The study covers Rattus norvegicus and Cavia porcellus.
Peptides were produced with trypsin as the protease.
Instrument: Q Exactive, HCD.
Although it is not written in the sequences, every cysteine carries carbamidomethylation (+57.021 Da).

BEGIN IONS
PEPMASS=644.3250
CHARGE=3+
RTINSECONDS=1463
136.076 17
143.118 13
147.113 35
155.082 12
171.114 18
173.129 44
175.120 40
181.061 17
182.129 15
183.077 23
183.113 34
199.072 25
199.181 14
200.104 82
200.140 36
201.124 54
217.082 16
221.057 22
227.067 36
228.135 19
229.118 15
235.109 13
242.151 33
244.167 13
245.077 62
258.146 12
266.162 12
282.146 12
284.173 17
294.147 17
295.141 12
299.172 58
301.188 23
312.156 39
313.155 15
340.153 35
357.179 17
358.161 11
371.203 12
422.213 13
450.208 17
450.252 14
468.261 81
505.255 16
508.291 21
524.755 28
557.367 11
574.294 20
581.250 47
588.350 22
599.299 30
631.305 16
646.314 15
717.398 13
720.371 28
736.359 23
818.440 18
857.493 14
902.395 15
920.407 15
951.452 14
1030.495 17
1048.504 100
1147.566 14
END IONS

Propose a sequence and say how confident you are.
EDIQVAQVPSQHMPSHK
How sure: confident, 99%

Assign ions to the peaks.
y1 (147.113), y2 (284.173), y3 (371.203), y4 (468.261), y5 (599.299), y6 (736.359), y8 (951.452), y9 (1048.504), y9++ (524.755), y10 (1147.566), y10++ (574.294), b2 (245.077), b3 (358.161), y2-H2O (266.162), y4-H2O (450.252), y9-H2O (1030.495), b2-H2O (227.067), b3-H2O (340.153), a2 (217.082), internal QVA (299.172), internal DIQ (357.179), internal PSQH (450.208), internal PSQHM (581.250)